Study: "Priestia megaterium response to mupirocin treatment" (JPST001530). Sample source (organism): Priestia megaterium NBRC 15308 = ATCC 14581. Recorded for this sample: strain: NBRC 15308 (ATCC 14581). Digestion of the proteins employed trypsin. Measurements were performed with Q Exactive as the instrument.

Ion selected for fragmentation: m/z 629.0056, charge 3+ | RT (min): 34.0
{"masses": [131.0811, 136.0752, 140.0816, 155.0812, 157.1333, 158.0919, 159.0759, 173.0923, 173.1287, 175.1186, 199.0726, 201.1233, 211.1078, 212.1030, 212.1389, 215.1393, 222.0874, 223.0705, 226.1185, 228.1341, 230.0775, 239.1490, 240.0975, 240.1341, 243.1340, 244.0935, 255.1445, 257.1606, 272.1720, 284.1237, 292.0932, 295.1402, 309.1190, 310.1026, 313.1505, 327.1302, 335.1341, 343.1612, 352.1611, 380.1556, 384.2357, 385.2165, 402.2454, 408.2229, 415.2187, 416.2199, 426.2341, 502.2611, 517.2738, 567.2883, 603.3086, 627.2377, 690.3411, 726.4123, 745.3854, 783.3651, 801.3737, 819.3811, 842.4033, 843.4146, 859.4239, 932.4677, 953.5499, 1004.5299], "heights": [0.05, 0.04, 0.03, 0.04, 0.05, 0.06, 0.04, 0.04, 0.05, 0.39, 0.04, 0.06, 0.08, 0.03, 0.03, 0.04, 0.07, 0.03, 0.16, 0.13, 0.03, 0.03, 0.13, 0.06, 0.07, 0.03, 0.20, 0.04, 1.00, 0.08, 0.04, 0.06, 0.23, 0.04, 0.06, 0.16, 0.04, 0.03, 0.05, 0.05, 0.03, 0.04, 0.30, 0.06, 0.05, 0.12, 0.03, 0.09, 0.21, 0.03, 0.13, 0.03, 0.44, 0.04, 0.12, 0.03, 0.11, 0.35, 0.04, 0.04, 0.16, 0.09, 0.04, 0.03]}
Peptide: VQKPQSITAIESTTEPR [0.99]
Modifications: none; Cleavages seen: 8 of 16; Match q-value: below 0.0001; Residues whose order the peaks leave open: V1-Q2, K3-A9, T14-E15
Fragment assignments:
272.1720	y2
690.3411	y6
175.1186	y1
819.3811	y7
255.1445	y2-NH3
226.1185	internal PQ
228.1341	b2
603.3086	y5
801.3737	y7-H2O
932.4677	y8
502.2611	y4
211.1078	b2-NH3
243.1340	internal IE
295.1402	internal PQS-H2O
158.0919	y1-NH3
313.1505	internal PQS
201.1233	internal SI
415.2187	internal TAIE
173.1287	internal SI-CO
155.0812	internal TA-H2O
257.1606	internal QK
173.0923	internal TA
215.1393	internal IT
426.2341	internal PQSI